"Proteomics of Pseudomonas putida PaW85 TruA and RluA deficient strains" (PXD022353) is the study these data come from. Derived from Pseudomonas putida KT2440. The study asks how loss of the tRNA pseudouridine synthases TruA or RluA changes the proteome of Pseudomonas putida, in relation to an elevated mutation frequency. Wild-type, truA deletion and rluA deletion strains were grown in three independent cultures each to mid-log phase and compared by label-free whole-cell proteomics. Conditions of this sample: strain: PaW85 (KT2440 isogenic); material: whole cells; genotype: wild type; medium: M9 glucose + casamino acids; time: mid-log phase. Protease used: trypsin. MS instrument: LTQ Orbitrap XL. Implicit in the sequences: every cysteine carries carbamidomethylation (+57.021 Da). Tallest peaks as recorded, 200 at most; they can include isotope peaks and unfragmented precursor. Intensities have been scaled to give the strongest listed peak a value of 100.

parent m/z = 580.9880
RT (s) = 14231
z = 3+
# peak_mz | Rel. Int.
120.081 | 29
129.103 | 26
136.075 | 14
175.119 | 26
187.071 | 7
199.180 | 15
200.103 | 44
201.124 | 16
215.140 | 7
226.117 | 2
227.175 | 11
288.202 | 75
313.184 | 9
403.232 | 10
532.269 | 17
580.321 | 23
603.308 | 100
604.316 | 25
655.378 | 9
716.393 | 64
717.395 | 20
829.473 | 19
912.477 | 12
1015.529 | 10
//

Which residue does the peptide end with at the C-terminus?
R, arginine.

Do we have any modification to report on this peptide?
No, none.

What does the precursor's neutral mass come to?
That works out to 1739.942 Da: (m/z − 1.00728) × 3.

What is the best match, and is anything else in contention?
AQLTLAGAGELLAEDLR
Reliability: 99%

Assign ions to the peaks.
ion	m/z
y1	175.119
internal-GE	187.071
internal-LL-CO	199.180
b2	200.103
internal-LT	215.140
internal-LL	227.175
y2	288.202
b3	313.184
y3	403.232
y4	532.269
y5	603.308
y5 13C	604.316
b7	655.378
y6	716.393
y6 13C	717.395
y7	829.473
b10	912.477
y9	1015.529